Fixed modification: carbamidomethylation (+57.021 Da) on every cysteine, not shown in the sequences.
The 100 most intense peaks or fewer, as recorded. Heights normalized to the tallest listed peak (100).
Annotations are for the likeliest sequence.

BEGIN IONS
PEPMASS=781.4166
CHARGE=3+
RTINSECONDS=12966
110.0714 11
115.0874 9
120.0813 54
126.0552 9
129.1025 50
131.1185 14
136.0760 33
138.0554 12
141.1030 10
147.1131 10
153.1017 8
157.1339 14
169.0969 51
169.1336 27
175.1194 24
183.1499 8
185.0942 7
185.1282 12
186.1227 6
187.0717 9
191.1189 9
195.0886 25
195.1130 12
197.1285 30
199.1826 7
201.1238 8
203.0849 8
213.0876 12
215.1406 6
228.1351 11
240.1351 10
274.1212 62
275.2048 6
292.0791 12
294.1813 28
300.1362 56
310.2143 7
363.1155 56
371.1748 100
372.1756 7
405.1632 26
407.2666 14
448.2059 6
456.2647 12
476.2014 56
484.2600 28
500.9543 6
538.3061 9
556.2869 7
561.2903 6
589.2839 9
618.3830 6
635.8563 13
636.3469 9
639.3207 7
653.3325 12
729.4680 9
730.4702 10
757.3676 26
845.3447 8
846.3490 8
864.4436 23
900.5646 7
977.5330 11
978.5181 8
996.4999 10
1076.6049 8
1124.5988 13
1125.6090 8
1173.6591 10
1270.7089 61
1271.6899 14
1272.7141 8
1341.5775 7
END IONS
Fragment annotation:
ion	m/z
y1 +K	147.1131
y2 +K	275.2048
y5 +TLE	618.3830
y7 +MD	864.4436
y8 +I	977.5330
y9 +V	1076.6049
y10 +P	1173.6591
y11 +P	1270.7089
y11^2+	635.8563
b2 +IC	274.1212
b3 +M	405.1632
b4 +A	476.2014
b5 +I	589.2839
b7 +PA	757.3676
y1-H2O	129.1025
a4	448.2059
a5	561.2903
internal-PPV	294.1813
internal-PAM	300.1362
internal-PVI	310.2143
internal-CMA	363.1155
internal-PAMA	371.1748
internal-IPPV	407.2666
internal-PAMAI	484.2600
internal-PPVIM	538.3061
internal-PPVIMD	653.3325
internal-PAMA isotope	372.1756
Leading candidate: ICMAIPAMAIPPVIMDTLEKK (0.99)
Modifications: only the fixed ones
Chemical formula: C104H180N24O28S4
Theoretical neutral mass: 2341.2282 Da
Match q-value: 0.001

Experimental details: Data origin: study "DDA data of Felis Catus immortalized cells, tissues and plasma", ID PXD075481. The sample derives from Felis catus. Experimental condition: material: brain tissue; health: healthy. Peptides were produced with trypsin as the protease. Instrument: Q Exactive HF (fragmentation by HCD).